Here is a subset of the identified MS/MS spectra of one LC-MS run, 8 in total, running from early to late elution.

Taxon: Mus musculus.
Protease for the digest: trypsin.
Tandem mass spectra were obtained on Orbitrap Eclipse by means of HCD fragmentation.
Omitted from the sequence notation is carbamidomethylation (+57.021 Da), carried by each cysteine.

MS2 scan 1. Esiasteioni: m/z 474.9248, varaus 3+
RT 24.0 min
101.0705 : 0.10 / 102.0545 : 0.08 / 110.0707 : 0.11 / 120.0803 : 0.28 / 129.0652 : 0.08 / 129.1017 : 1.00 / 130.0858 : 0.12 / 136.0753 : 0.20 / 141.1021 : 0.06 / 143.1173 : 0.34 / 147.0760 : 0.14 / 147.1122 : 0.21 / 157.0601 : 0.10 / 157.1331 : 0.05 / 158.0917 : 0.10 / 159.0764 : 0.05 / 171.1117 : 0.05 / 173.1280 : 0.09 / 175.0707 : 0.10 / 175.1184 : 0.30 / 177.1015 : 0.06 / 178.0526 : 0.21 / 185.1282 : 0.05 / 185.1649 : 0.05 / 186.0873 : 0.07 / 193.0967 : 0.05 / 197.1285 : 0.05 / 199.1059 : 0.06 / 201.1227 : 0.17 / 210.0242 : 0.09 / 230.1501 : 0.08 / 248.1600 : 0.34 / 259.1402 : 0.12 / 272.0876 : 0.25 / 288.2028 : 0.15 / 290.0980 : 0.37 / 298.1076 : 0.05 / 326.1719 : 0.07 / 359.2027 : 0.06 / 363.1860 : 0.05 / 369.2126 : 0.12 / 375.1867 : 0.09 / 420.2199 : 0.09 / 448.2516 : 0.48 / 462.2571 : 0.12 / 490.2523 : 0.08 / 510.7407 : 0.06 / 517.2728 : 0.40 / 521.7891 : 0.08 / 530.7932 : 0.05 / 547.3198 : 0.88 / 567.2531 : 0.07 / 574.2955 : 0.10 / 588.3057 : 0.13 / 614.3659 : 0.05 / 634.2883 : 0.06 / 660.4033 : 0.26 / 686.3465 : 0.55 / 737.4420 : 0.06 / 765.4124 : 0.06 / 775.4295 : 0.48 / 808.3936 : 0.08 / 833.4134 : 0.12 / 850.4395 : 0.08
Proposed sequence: IRETADFKVDTK (firm, 99%)
Matched peaks: Imm-E at 102.05, Imm-F at 120.08, y1-H2O at 129.10, y1-NH3 at 130.09, y1 at 147.11, y2-H2O at 230.15, y2 at 248.16, y3 at 363.19, y6²⁺ at 369.21, y4 at 462.26, b9-H2O²⁺ at 521.79, b9²⁺ at 530.79, b10²⁺ at 588.31, b6 at 686.35, b7 at 833.41
Another precursor seems to contribute: SSDIVSSVR, charge 2, m/z 475.25; its peaks: b2 at 175.07, y1 at 175.12, b3 at 290.10, y4 at 448.25, y5 at 547.32, y6 at 660.40, y7 at 775.43

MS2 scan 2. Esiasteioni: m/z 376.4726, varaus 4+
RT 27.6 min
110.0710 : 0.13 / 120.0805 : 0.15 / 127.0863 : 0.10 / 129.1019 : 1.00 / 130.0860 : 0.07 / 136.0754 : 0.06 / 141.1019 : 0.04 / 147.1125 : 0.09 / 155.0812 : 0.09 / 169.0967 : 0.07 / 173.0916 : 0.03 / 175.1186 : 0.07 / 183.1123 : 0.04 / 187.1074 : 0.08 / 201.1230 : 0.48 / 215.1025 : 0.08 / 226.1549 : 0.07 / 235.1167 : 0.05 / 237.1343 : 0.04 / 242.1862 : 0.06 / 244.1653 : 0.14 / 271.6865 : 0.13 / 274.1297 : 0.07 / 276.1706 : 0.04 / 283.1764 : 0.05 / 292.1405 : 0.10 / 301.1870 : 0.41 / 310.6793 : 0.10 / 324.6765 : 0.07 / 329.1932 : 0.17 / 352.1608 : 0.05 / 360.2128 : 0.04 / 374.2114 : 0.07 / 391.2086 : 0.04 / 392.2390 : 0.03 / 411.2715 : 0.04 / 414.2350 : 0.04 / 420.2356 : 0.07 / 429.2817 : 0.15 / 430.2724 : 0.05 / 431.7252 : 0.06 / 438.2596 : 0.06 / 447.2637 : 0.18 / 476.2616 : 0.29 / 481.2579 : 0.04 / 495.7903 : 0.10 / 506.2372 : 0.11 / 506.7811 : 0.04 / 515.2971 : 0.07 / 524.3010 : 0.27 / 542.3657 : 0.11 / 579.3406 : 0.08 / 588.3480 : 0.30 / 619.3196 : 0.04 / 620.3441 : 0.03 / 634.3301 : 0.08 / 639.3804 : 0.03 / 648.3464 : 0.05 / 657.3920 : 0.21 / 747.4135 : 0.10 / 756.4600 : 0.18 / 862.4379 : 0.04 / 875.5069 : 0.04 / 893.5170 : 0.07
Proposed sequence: VDLKGPHVDLKGPK (firm, 99%)
Matched peaks: Imm-H at 110.07, internal-GP-CO at 127.09, y1-H2O at 129.10, y1-NH3 at 130.09, y1 at 147.11, internal-GP at 155.08, a2 at 187.11, b2 at 215.10, y2-H2O at 226.15, internal-PH at 235.12, internal-HV at 237.13, internal-LK at 242.19, y2 at 244.17, y5²⁺ at 271.69, y3-H2O at 283.18, internal-GPH at 292.14, y3 at 301.19, internal-HVD at 352.16, b7²⁺ at 374.21, internal-GPHV at 391.21, y4-H2O at 411.27, internal-DLKG at 414.24, internal-KGPH at 420.24, y4 at 429.28, y8-H2O²⁺ at 438.26, y8²⁺ at 447.26, b9²⁺ at 481.26, y9²⁺ at 495.79, y10-H2O²⁺ at 515.30, y10²⁺ at 524.30, y5 at 542.37, y11-H2O²⁺ at 579.34, y11²⁺ at 588.35, y6-H2O at 639.38, y6 at 657.39, b7 at 747.41, y7 at 756.46, y8-H2O at 875.51, y8 at 893.52

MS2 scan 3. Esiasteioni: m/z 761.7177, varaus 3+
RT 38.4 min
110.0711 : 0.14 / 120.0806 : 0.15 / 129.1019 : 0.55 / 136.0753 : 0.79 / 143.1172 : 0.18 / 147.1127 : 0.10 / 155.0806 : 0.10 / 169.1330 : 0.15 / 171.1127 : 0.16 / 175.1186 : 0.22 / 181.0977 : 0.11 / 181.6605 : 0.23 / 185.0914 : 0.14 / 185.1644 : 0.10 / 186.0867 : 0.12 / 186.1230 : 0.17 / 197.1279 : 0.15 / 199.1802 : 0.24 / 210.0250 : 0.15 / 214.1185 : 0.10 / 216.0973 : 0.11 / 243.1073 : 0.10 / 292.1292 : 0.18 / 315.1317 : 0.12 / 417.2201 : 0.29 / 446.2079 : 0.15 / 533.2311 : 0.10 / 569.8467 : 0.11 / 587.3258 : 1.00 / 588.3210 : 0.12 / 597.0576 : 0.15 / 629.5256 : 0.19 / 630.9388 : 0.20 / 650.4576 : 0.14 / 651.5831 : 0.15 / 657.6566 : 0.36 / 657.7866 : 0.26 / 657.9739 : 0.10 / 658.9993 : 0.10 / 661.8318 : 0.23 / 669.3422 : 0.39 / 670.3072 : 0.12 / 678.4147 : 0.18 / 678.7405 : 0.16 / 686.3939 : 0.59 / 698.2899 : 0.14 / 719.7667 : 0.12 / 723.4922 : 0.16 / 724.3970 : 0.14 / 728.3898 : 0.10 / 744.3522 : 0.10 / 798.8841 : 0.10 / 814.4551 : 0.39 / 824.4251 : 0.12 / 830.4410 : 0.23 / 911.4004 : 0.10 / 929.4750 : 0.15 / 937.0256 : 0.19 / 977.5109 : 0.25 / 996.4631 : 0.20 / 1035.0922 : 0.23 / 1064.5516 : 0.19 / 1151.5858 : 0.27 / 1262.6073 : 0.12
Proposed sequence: LLGSAASSPGYQSSYQVGINQR (good, 90%)
Matched peaks: Imm-Y at 136.08, y1 at 175.12, a2 at 199.18, internal-GSA at 216.10, y3 at 417.22, internal-PGYQS at 533.23, y5 at 587.33, y6 at 686.39, y14²⁺ at 798.88, y7 at 814.46, y8 at 977.51, y9 at 1064.55, y10 at 1151.59, y11-NH3 at 1262.61

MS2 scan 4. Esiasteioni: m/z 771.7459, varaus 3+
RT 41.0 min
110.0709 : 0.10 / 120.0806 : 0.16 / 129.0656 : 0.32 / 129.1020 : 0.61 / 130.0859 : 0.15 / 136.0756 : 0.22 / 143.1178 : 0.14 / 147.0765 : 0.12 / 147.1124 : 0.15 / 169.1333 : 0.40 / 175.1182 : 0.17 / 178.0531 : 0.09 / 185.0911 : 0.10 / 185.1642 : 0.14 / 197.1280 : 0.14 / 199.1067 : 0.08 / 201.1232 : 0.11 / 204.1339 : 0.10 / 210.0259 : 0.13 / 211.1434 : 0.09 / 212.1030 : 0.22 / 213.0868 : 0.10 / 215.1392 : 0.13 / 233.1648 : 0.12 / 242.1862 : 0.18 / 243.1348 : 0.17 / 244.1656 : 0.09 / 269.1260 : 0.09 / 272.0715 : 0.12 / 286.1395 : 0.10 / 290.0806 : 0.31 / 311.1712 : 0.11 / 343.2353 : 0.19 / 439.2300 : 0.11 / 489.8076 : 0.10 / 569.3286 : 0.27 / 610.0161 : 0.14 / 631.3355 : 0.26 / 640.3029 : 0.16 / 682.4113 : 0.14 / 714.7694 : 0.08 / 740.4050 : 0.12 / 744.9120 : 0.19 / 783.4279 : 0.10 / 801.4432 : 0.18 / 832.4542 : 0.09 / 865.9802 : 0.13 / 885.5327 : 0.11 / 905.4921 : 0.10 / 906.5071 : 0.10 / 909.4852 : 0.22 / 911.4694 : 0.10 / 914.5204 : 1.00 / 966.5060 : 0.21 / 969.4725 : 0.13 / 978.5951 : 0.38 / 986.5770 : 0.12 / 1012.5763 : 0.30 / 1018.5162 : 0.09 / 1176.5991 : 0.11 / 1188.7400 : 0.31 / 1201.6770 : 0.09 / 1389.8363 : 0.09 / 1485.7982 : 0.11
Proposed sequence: ECPVPNVQNSPIPAKLPEPVK (firm, 99%)
Matched peaks: y1-H2O at 129.10, y1-NH3 at 130.09, y1 at 147.11, b2-H2O at 272.07, b2 at 290.08, internal-VPN at 311.17, y3 at 343.24, internal-PNVQ at 439.23, y9²⁺ at 489.81, y5 at 569.33, internal-PNVQNS at 640.30, y6 at 682.41, y16²⁺ at 865.98, y17²⁺ at 914.52, y9 at 978.60, y19²⁺ at 1012.58, y11 at 1188.74, y13 at 1389.84

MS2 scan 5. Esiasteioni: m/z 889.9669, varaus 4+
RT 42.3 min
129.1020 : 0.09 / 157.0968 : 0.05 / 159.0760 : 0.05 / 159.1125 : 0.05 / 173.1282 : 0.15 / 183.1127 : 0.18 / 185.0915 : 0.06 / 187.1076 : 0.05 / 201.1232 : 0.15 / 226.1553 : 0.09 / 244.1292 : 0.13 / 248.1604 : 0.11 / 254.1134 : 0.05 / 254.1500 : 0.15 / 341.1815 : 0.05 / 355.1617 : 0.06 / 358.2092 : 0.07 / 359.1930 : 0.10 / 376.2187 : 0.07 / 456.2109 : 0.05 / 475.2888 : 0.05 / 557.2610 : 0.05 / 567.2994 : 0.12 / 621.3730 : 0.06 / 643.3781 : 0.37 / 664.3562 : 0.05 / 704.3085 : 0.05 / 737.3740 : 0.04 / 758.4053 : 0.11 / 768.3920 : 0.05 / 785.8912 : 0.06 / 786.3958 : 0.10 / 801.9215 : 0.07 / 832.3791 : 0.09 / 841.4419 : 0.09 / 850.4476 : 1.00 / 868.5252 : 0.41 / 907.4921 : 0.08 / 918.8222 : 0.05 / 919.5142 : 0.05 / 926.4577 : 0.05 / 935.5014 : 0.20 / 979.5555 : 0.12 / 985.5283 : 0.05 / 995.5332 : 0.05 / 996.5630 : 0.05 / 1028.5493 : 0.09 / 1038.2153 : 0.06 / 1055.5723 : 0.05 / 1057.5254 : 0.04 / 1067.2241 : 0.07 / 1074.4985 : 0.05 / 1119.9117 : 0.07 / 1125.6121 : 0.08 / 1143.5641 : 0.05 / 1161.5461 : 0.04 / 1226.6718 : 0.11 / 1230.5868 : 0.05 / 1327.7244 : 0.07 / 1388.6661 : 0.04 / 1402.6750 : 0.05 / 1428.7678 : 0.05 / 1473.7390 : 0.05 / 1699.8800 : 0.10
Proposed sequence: LSASSEDISDRLAGVSVGLPSSTTTEQPKPAVQTK (firm, 99%)
Matched peaks: y1-H2O at 129.10, internal-GV at 157.10, internal-SA at 159.08, internal-VS-CO at 159.11, a2 at 173.13, b2-H2O at 183.11, internal-PS at 185.09, internal-VS at 187.11, b2 at 201.12, internal-PK at 226.16, internal-GVS at 244.13, y2 at 248.16, b3-H2O at 254.15, b4-H2O at 341.18, internal-EQP at 355.16, y3-H2O at 358.21, b4 at 359.19, y3 at 376.22, internal-TEQP at 456.21, y4 at 475.29, b6-H2O at 557.26, y16³⁺ at 567.30, internal-PKPAVQ at 621.37, y6 at 643.38, y12²⁺ at 664.36, y14²⁺ at 758.41, b16-H2O²⁺ at 785.89, b16-H2O²⁺ isotope at 786.40, y15²⁺ at 801.92, y16-H2O²⁺ at 841.44, y16²⁺ at 850.45, y8 at 868.53, y27³⁺ at 918.82, y18²⁺ at 935.50, y9-NH3 at 979.56, y20²⁺ at 1028.55, b11 at 1161.55, y11 at 1226.67, y12 at 1327.72, b14 at 1402.68, y13 at 1428.77, y16 at 1699.88

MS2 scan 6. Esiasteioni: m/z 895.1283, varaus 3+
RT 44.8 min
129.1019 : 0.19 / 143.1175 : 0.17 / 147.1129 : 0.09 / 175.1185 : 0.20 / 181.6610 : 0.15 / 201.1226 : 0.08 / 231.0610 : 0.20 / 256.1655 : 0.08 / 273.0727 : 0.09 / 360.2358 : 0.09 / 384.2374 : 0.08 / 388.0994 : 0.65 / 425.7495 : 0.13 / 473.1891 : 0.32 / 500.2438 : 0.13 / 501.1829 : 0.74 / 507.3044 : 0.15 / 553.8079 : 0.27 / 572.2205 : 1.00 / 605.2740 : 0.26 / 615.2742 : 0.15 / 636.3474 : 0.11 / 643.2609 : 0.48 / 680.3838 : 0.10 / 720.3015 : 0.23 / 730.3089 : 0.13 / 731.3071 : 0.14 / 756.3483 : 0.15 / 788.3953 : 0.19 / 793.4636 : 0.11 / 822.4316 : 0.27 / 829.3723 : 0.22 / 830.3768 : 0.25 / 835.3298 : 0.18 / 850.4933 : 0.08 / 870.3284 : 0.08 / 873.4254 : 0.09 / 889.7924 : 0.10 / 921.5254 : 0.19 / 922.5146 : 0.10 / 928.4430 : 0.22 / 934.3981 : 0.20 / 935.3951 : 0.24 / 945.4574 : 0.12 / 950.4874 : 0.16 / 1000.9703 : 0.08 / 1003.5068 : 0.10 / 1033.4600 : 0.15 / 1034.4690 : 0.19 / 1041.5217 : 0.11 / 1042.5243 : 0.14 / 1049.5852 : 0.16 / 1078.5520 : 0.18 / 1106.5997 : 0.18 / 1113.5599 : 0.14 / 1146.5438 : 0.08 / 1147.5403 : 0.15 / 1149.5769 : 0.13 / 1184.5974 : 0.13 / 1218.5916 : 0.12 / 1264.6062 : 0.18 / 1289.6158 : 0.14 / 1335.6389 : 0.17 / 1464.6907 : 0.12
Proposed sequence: AVGRPAQLGAQGLEADAQQWEFGKR (firm, 99%)
Matched peaks: a2 at 143.12, y1 at 175.12, y3 at 360.24, b4 at 384.24, b9²⁺ at 425.75, y4 at 507.30, b12²⁺ at 553.81, y5 at 636.35, b7 at 680.38, b8 at 793.46, y6 at 822.43, b9 at 850.49, y15-NH3²⁺ at 873.43, b10 at 921.53, y7 at 950.49, b11 at 1049.59, y8 at 1078.55, b12 at 1106.60, y9 at 1149.58, y10 at 1264.61, y11 at 1335.64, y12 at 1464.69

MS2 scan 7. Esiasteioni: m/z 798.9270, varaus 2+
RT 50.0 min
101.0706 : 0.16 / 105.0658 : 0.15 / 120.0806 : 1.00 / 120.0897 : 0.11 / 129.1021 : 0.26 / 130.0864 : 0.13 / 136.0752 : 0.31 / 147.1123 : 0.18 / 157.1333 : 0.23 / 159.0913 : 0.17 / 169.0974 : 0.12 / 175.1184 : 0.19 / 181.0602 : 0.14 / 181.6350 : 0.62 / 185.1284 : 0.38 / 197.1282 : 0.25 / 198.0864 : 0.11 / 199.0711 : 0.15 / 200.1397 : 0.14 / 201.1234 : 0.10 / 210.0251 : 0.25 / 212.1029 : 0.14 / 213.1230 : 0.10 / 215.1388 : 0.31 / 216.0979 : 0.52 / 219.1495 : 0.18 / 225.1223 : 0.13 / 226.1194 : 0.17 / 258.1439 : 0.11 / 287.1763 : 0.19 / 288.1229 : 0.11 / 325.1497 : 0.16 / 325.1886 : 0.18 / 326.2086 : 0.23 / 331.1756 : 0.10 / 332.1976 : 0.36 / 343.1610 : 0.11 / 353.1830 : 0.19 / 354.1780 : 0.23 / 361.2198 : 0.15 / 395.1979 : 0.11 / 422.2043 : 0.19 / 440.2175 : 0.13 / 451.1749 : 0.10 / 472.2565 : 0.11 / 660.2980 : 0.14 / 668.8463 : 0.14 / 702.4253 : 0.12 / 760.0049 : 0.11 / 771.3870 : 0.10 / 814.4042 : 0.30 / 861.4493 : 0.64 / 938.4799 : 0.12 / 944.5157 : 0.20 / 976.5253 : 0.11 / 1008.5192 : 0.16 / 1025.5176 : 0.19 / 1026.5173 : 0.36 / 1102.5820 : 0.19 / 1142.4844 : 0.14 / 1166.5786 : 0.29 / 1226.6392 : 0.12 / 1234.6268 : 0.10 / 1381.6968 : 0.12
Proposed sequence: ALFVSAFPQQLTM(ox)K (firm, 99%)
Matched peaks: Imm-Q at 101.07, Imm-F at 120.08, y1-H2O at 129.10, y1-NH3 at 130.09, y1 at 147.11, a2 at 157.13, b2 at 185.13, internal-VSA at 258.14, b3 at 332.20, internal-PQQ at 354.18, y3 at 395.20, y7 at 861.45, y8-CH4SO at 944.52, y8 at 1008.52, y10-CH4SO at 1102.58, y10 at 1166.58

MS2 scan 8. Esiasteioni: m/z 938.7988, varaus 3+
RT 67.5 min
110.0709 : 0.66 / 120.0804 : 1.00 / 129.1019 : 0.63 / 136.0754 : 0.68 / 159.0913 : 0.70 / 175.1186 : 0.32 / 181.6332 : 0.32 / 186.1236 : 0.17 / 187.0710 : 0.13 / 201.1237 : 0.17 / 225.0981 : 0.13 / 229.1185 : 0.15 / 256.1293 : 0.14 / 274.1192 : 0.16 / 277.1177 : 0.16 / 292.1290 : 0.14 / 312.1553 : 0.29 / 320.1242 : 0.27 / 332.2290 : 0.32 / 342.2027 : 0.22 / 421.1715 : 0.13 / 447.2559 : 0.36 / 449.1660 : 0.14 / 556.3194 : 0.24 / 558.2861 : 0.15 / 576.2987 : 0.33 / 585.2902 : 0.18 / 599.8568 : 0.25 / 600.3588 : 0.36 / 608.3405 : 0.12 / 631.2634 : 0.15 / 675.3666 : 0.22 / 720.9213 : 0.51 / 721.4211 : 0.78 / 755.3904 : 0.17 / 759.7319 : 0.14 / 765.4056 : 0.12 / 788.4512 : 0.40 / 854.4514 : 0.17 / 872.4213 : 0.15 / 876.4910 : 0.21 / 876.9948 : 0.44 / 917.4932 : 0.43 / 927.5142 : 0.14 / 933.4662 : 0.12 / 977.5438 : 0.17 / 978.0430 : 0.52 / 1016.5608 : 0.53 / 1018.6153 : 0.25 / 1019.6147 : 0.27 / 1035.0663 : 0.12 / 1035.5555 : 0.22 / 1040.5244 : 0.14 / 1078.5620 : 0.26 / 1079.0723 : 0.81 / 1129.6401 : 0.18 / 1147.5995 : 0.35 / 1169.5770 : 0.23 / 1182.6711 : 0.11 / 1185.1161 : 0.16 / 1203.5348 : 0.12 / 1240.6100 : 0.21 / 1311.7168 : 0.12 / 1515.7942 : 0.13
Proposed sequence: GDYWHSDTTPVDLEYPLLRPVGQR (good, 90%)
Matched peaks: Imm-H at 110.07, Imm-Y at 136.08, Imm-W at 159.09, y1 at 175.12, internal-PVD at 312.16, y5 at 556.32, y10²⁺ at 599.86, y10²⁺ isotope at 600.36, y12²⁺ at 720.92, y12²⁺ isotope at 721.42, y15²⁺ at 876.49, y17²⁺ at 977.54, y9-NH3 at 1018.62, y9-NH3 isotope at 1019.61, y18²⁺ at 1035.07, y19²⁺ at 1078.56, b20-H2O²⁺ at 1169.58